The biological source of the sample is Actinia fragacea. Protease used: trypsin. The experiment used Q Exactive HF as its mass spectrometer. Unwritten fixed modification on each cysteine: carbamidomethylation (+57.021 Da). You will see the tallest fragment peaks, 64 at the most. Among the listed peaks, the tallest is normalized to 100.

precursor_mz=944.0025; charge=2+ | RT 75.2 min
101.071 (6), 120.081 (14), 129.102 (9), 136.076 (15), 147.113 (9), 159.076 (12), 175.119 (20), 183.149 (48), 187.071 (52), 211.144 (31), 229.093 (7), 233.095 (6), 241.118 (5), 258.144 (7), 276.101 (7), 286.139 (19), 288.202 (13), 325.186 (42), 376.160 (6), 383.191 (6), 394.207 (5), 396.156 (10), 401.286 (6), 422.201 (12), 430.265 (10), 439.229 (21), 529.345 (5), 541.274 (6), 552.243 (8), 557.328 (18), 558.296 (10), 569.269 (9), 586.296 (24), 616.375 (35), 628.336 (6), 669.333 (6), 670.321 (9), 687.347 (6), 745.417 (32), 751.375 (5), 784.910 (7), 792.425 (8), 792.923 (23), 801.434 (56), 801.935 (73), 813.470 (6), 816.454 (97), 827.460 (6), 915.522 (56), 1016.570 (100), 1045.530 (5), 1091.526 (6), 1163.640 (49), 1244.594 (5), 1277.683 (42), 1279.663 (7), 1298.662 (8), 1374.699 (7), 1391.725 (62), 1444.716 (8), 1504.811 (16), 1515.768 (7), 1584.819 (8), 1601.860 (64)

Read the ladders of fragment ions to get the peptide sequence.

Precursor neutral mass is 1885.990 Da (m/z 944.0025, charge state 2+).

y ions, from the C-terminus, starting at water plus a proton (19.018):
y1 175.119: +156.101 = R
y2 288.202: +113.083 = L/I
y3 401.286: +113.084 = L/I
y4 529.345: +128.059 = Q
y5 616.375: +87.030 = S
y6 745.417: +129.042 = E
y7 816.454: +71.037 = A
y8 915.522: +99.068 = V
y9 1016.570: +101.048 = T
y10 1163.640: +147.070 = F
y11 1277.683: +114.043 = N
y12 1391.725: +114.042 = N
y13 1504.811: +113.086 = L/I
y14 1601.860: +97.049 = P
Remainder from the last y ion to MH+: 285.14 = a gap that may be E + R, or V + W (this step gives no order)

b series, read from the N-terminus, beginning at a proton (1.007):
b? 187.071: +186.064 = a gap that may be W, or A + D, or E + G (this step gives no order)
b? 286.139: +99.068 = V
b? 383.191: +97.052 = P

Result: {186.064}VPLNNFTVAESQLLR, incomplete where a mass is shown. L = Leu or Ile.

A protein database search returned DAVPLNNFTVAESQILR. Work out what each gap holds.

- DA: calculated 186.064, observed 186.064
Whole peptide: calculated 1885.990 Da, measured 1885.990.

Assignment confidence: 0.99
Peak labels:
101.071 → imm(Q)
120.081 → imm(F)
159.076 → a_2
175.119 → y_1
183.149 → internal PL-CO
187.071 → b_2
211.144 → internal PL
229.093 → internal NN
258.144 → a_3
286.139 → b_3
288.202 → y_2
325.186 → internal PLN
376.160 → internal NNF
383.191 → b_4
401.286 → y_3
439.229 → internal PLNN
529.345 → y_4
586.296 → internal PLNNF
616.375 → y_5
687.347 → internal PLNNFT
745.417 → y_6
792.425 → y_14-H2O 2+
792.923 → y_14-NH3 2+
801.434 → y_14 2+
801.935 → y_14 2+ M+1
816.454 → y_7
915.522 → y_8
1016.570 → y_9
1163.640 → y_10
1277.683 → y_11
1374.699 → y_12-NH3
1391.725 → y_12
1504.811 → y_13
1601.860 → y_14